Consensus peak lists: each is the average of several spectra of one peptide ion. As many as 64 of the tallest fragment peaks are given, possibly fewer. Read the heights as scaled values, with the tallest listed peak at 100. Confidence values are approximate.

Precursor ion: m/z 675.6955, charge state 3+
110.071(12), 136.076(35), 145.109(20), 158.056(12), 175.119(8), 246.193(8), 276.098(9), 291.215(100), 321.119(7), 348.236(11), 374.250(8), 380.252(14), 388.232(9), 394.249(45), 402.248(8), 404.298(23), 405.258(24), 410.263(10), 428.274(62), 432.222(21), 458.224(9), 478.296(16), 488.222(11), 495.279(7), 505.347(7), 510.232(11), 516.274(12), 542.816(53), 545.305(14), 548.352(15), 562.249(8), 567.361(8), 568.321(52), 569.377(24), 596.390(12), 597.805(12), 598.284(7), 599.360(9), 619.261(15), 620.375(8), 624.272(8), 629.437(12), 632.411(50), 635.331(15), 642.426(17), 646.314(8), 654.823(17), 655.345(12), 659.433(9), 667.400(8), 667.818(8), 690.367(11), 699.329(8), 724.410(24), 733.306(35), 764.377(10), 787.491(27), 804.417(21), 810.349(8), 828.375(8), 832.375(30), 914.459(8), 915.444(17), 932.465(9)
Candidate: [+144.1021]-EK[+144.1021]LQPAEIETC[+57.0215]M[+15.9949]K[+144.1021] (99%)
Theoretical neutral mass: 2024.0648 Da
Intensity explained: 30%
Bonds covered: 8 of 12
Order not shown by the fragments: E1-L3, P5-A6, C11-M12
Annotated peaks: 291.215 (y1) | 598.284 (y3) | 699.329 (y4) | 828.375 (y5) | 659.433 (b3) | 787.491 (b4) | 394.249 (b4^2) | 478.296 (b6^2) | 542.816 (b7^2) | 599.360 (b8^2) | 374.250 (y2-CH4SO) | 635.331 (y4-CH4SO) | 764.377 (y5-CH4SO) | 145.109 (intact tag)

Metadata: Taxonomy: Plasmodium falciparum. These are HCD spectra.